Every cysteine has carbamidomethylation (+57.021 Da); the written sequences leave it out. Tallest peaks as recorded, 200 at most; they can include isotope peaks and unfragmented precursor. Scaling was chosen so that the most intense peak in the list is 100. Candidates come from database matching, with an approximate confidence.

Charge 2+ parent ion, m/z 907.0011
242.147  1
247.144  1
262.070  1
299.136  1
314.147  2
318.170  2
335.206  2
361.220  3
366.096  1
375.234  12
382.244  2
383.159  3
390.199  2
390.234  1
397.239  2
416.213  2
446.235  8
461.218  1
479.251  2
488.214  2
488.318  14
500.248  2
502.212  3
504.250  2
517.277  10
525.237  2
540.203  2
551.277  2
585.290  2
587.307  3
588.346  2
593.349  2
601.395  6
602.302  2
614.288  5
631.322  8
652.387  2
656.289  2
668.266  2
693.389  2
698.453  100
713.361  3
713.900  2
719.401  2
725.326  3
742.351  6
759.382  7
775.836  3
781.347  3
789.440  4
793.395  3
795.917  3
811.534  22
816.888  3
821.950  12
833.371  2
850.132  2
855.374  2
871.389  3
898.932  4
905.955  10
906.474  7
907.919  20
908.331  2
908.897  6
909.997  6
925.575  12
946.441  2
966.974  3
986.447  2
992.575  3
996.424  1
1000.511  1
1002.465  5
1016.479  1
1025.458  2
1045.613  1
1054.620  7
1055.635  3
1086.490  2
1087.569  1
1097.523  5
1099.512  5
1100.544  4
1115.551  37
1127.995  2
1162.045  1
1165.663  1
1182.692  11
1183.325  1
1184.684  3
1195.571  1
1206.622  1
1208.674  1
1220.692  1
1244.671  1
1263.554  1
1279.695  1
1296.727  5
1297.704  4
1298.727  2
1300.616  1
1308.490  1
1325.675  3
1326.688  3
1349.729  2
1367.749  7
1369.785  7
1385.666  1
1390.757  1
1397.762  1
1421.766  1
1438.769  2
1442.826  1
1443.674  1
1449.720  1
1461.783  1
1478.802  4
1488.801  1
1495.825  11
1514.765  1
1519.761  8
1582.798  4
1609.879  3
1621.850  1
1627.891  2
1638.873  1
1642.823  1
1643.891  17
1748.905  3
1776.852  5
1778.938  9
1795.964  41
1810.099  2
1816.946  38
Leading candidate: AVFQANQENLPILK[Lactyl]R
Certainty: high, 90%
Modified residues: lactylation on K14
Calculated monoisotopic mass: 1811.9894 Da
Precursor error: -1.0 ppm
Share of listed intensity explained: 49%
Bonds covered: 13 of 14
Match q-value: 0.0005
Organism: Mus musculus
Residues the ladder does not order: A1-V2
Fragment assignments: VF internal at 247.144, QAN internal at 314.147, y2+ at 375.234, b4+ at 446.235, y3+ at 488.318, b5-NH3+ at 500.248, b5+ at 517.277, y4+ at 601.395, b6-NH3+ at 614.288, b6+ at 631.322, y5+ at 698.453, b7-NH3+ at 742.351, b7+ at 759.382, y6+ at 811.534, y13++ at 821.950, b8-NH3+ at 871.389, y7+ at 925.575, b9+ at 1002.465, y8+ at 1054.620, b10-H2O+ at 1097.523, b10+ at 1115.551, y9-NH3+ at 1165.663, y9+ at 1182.692, b11-NH3+ at 1195.571, y10-NH3+ at 1279.695, y10+ at 1296.727, b12+ at 1325.675, b12+ isotope at 1326.688, y11-H2O+ at 1349.729, y11+ at 1367.749, b13-NH3+ at 1421.766, b13+ at 1438.769, y12-NH3+ at 1478.802, y12+ at 1495.825, b14-NH3+ at 1621.850, b14+ at 1638.873

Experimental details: Organism: Mus musculus. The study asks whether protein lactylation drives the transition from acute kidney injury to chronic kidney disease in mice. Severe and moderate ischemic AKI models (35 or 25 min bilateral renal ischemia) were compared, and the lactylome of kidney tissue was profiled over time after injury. Conditions of this sample: material: kidney. Protease: trypsin. For these measurements the instrument was timsTOF Pro. The software merged each recognised isotope cluster into one peak at charge 1.